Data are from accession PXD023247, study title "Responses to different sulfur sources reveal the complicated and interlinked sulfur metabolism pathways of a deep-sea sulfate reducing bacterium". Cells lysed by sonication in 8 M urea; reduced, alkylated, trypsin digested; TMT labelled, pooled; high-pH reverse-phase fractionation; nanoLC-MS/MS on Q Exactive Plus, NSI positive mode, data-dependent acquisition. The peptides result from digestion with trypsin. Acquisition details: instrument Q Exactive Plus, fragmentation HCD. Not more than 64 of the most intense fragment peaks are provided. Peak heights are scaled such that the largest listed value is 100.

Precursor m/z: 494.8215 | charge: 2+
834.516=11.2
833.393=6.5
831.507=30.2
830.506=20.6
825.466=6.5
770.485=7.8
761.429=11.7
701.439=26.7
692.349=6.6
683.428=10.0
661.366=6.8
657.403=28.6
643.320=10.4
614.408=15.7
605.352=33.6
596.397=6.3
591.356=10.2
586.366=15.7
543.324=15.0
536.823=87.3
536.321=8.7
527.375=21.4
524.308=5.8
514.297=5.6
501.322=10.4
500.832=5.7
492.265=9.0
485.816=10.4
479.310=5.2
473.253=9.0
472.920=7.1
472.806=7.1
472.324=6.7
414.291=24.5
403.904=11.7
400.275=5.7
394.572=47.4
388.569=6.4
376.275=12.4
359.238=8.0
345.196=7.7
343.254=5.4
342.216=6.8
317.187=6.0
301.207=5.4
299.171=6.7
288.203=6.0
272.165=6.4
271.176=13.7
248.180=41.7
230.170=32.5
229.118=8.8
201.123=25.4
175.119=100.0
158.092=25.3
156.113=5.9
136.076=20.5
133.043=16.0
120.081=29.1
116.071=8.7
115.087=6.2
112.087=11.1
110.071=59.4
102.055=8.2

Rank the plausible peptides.
[TMT6plex]-GLTLSLR [probable]

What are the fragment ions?
112.09 (immonium R-NH3) | 158.09 (y1-NH3+) | 175.12 (y1+) | 230.17 (intact tag) | 271.18 (y2-NH3+) | 288.20 (y2+) | 400.28 (b2+) | 485.82 (parent-H2O++) | 501.32 (b3+) | 596.40 (b4-H2O+) | 614.41 (b4+) | 683.43 (b5-H2O+) | 701.44 (b5+)